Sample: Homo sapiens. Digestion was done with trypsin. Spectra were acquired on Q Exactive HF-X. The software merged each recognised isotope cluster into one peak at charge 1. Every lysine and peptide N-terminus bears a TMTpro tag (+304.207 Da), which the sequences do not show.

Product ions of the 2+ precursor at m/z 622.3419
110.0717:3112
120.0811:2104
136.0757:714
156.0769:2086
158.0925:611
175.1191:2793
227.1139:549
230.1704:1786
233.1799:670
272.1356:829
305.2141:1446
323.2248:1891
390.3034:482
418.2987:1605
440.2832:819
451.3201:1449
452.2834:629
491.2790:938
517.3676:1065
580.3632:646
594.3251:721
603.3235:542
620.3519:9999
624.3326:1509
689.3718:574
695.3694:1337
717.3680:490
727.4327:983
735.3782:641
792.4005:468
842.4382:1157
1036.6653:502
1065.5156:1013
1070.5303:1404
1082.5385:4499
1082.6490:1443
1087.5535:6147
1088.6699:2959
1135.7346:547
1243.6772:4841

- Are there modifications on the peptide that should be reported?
  Reportable modification: yes; deamidation on N3.

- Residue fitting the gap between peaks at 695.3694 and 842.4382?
  A difference of 147.0688 is observed; it matches phenylalanine (F), residue mass 147.0684.

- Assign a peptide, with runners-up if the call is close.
  FGN[Deamidated]AFLNR [secure]

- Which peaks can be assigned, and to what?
  - 175.1191: y1 +R
- 620.3519: y5
- 735.3782: y6 +N[Deamidated]
- 792.4005: y7 +G
- 452.2834: b1 +F
- 624.3326: b3 +GN[Deamidated]
- 695.3694: b4 +A
- 842.4382: b5 +F
- 158.0925: y1-NH3
- 272.1356: y2-NH3
- 603.3235: y5-NH3
- 1243.6772: precursor
- 120.0811: imm F
- 305.2141: intact tag